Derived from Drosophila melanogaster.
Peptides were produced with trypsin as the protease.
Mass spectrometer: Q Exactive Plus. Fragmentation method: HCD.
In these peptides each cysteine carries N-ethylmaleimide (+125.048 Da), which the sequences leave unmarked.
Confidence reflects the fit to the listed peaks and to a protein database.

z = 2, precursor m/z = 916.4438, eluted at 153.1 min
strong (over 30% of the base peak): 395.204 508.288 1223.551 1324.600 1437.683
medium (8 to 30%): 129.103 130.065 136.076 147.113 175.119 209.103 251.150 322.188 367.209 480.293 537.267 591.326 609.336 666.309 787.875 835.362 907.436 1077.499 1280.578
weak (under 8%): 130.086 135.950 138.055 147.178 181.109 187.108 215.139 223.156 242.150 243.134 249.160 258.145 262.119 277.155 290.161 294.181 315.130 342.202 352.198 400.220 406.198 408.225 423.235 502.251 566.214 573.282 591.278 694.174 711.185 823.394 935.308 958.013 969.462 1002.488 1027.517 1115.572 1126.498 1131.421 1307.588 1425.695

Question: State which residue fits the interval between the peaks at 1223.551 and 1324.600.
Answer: Subtraction gives 101.049, which matches the residue mass of threonine (T) (101.048).

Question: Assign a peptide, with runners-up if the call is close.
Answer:
1) SVAHITPYNFEACVR, near certain, 99%

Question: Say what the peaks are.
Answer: immonium Y = 136.076, y1 = 175.119, internal AH-28 = 181.109, b2 = 187.108, internal AH = 209.103, internal IT = 215.139, internal HI-28 = 223.156, internal HI = 251.150, b3 = 258.145, internal NF = 262.119, internal AHI = 322.188, internal HIT = 352.198, a4 = 367.209, b4 = 395.204, internal AHIT = 423.235, a5 = 480.293, b5 = 508.288, y4 = 573.282, b6-18 = 591.326, b6 = 609.336, y12^2+ = 787.875, y13^2+ = 823.394, prec-18^2+ = 907.436, y8 = 1126.498, y9 = 1223.551, y10 = 1324.600, y11 = 1437.683

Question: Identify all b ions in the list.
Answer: b2, b3, b4, b5 and b6.

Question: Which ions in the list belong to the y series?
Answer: y1, y4, y8, y9, y10, y11, y12 and y13.

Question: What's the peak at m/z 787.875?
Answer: m/z 787.875 is y12^2+: the last 12 residues (HITPYNFEACVR), charge 2+.

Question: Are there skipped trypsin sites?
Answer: No missed cleavages.